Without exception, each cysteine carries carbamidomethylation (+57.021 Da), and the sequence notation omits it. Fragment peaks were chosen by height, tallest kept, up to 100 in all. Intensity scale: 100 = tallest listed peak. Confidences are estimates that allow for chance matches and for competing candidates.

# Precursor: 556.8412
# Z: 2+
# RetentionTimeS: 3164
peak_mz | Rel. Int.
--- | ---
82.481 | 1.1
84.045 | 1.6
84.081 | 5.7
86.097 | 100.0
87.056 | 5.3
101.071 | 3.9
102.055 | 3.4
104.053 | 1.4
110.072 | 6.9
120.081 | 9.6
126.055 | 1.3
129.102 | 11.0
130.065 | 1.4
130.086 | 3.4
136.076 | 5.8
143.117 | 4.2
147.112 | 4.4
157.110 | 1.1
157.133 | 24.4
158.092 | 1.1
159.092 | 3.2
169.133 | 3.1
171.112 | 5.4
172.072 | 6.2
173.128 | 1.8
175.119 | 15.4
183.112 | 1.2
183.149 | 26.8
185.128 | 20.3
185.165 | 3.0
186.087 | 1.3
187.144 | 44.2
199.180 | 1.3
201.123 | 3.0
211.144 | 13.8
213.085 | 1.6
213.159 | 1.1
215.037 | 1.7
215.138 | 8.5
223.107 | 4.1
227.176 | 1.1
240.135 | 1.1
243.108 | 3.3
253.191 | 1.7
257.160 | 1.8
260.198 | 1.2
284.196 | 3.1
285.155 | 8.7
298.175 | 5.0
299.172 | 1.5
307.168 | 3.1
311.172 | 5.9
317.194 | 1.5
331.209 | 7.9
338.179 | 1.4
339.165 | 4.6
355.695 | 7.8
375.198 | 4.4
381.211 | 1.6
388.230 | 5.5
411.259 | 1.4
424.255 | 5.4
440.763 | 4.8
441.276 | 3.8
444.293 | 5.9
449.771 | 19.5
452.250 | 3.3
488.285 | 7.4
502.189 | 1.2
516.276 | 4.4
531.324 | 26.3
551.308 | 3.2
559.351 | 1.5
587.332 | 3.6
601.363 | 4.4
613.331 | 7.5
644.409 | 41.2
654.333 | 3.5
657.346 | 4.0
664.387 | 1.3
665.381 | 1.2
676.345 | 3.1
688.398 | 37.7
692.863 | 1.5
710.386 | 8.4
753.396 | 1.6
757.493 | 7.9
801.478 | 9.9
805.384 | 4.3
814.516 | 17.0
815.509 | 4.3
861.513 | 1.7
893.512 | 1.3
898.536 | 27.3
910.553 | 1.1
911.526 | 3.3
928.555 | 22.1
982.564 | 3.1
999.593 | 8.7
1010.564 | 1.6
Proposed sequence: LANGLLSLGVR
Posterior probability: 0.99
Could also be: none in contention
Mods: none
Elemental formula: C49H89N15O14
Calculated mass: 1111.6713 Da
Bonds covered: 9 of 10
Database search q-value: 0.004
Protein: Acetate--CoA ligase (acs, Q0RDF8)
Location: 160-170
Species: Frankia alni
Precursor neutral mass: 1111.668 Da
Peak labels: 86.097 [imm L/I]; 87.056 [imm N]; 143.117 [int. GL-28]; 157.110 [y1-18]; 157.133 [a2]; 158.092 [y1-17]; 171.112 [int. GL]; 172.072 [int. NG]; 173.128 [int. LS-28]; 175.119 [y1]; 183.112 [int. LS-18]; 185.128 [b2]; 186.087 [int. AN]; 199.180 [int. LL-28]; 201.123 [int. LS]; 227.176 [int. LL]; 243.108 [int. ANG]; 257.160 [y2-17]; 284.196 [int. GLL]; 285.155 [int. NGL]; 299.172 [b3]; 331.209 [y3]; 338.179 [b4-18]; 339.165 [b4-17]; 444.293 [y4]; 452.250 [b5-17]; 531.324 [y5]; 644.409 [y6]; 757.493 [y7]; 814.516 [y8]; 910.553 [y9-18]; 911.526 [y9-17]; 928.555 [y9]; 982.564 [y10-17]; 999.593 [y10]

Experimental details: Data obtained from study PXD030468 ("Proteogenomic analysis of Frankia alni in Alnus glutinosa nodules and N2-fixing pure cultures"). The sample analysed here came from Frankia alni. Sample conditions: strain: ACN14a. The enzyme used for digestion was trypsin. The data come from Q Exactive HF.